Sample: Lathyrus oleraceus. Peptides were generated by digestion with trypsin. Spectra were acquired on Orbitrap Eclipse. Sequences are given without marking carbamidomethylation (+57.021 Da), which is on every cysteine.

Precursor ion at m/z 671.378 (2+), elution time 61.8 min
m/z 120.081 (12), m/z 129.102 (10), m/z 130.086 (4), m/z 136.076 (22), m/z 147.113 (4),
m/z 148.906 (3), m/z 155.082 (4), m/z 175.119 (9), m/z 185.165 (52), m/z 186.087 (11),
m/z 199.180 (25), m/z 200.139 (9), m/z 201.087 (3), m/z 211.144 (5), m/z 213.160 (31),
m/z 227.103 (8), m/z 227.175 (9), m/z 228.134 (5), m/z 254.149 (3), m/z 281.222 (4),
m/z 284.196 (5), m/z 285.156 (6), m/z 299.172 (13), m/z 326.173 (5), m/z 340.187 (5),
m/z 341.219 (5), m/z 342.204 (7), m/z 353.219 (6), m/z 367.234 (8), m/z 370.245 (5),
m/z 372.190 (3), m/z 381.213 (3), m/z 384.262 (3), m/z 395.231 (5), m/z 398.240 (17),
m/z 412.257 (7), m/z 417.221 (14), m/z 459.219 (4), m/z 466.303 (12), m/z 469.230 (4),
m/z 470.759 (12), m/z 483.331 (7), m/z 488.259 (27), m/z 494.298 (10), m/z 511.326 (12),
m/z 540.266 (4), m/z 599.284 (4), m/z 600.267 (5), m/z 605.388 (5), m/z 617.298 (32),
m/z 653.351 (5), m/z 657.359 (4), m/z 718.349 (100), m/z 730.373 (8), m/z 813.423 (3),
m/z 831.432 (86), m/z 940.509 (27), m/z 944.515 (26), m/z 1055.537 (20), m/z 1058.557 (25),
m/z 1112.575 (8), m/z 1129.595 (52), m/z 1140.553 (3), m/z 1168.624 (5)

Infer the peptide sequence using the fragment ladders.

With a charge of 2+, the precursor at m/z 671.378 amounts to 1340.741 Da as a neutral molecule.

y-ion ladder, read starting at the C-terminus, from H2O plus a proton (19.018):
y1 175.119: +156.101 = R
y? 417.221: +242.102 = a gap that could be N + Q
y? 488.259: +71.038 = A
y? 617.298: +129.039 = E
y? 718.349: +101.051 = T
y? 831.432: +113.083 = L/I
y? 944.515: +113.083 = L/I
y? 1058.557: +114.042 = N
y? 1129.595: +71.038 = A
From the end of the y ladder to the whole peptide (MH+): 212.15 = a gap that could be L/I + V

Take a proton (1.007) as the start and read the b series from the N-terminus:
b2 213.160: +212.153 = a gap that could be L/I + V
b3 284.196: +71.036 = A
b4 398.240: +114.044 = N
b5 511.326: +113.086 = L/I

Result: [212.153 Da]ANLLTEA[242.102 Da]R, incomplete where a mass is shown. L is written for L/I.

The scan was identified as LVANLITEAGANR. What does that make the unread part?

The gap of 212.153 is LV, calculated 212.152.
The gap of 242.102 is GAN, calculated 242.102.
The peptide's calculated mass is 1340.741 Da.

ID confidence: near certain
Assignments: 175.119 y1 | 185.165 a2 | 186.087 internal AN | 199.180 internal LI-28 | 200.139 internal NL-28 | 201.087 internal EA | 213.160 b2 | 227.175 internal LI | 228.134 internal NL | 284.196 b3 | 285.156 internal VAN | 299.172 internal ANL | 341.219 internal NLI | 370.245 a4 | 381.213 b4-17 | 398.240 b4 | 412.257 internal ANLI | 417.221 y4 | 483.331 a5 | 488.259 y5 | 494.298 b5-17 | 511.326 b5 | 599.284 y6-18 | 600.267 y6-17 | 617.298 y6 | 718.349 y7 | 813.423 y8-18 | 831.432 y8 | 944.515 y9 | 1058.557 y10 | 1112.575 y11-17 | 1129.595 y11